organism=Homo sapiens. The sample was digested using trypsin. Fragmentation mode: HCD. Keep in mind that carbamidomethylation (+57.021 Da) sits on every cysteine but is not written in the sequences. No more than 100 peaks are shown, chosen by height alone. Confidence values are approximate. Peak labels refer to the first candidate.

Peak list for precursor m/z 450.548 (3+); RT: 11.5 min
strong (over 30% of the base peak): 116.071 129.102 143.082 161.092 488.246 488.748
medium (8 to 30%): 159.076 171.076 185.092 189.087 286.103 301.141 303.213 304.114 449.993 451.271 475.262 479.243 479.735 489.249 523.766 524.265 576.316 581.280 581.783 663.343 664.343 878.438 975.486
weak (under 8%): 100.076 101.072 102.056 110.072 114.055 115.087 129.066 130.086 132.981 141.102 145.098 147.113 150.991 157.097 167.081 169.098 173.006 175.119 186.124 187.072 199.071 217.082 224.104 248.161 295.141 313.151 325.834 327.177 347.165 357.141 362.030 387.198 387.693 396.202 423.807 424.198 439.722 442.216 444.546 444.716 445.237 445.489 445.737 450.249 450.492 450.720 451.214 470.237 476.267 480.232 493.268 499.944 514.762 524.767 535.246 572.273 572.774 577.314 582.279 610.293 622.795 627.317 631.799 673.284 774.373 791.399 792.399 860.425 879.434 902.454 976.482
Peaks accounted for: 488.246 y9^2+ | 488.748 y9^2+ 13C | 161.092 a2 | 129.102 y1-18 | 523.766 y10^2+ | 189.087 b2 | 663.343 y6 | 581.280 y11^2+ | 581.783 y11^2+ 13C | 878.438 y8 | 171.076 b2-18 | 489.249 y9^2+ 13C2 | 524.265 y10^2+ 13C | 576.316 y5 | 304.114 b3 | 479.735 y9-17^2+ | 303.213 y2 | 286.103 b3-18 | 159.076 internal TG | 475.262 y4 | 185.092 internal PS | 479.243 y9-18^2+ | 975.486 y9 | 664.343 y6 13C | 791.399 y7 | 101.072 Imm-Q | 147.113 y1 | 295.141 internal PSQ-18 | 439.722 y8^2+ | 879.434 y8 13C | 313.151 internal PSQ | 444.546 p-18^3+ | 217.082 internal TD | 524.767 y10^2+ 13C2 | 582.279 y11^2+ 13C2 | 572.273 y11-18^2+ | 976.482 y9 13C | 169.098 internal AP | 187.072 internal DA | 157.097 internal PS-28 | 572.774 y11-18^2+ 13C | 577.314 y5 13C | 130.086 y1-17 | 141.102 internal AP-28 | 774.373 y7-17 | 792.399 y7 13C | 631.799 y12^2+ | 387.693 y7-17^2+ | 396.202 y7^2+ | 199.071 internal TD-18 | 622.795 y12-18^2+ | 387.198 y7-18^2+ | 476.267 y4 13C | 357.141 b4-18 | 167.081 internal PS-18 | 514.762 y10-18^2+ | 860.425 y8-18
Possible sequences: {"STDAPSQSTGDRK": "almost certain"}
Modifications: none; Chemical formula: C52H88N18O24; Calculated mass: 1348.6219 Da; Cleavages seen: 11 of 12; Protein's organism: Homo sapiens; Observed mass: 1348.622 Da; Residues the ladder does not order: G10-D11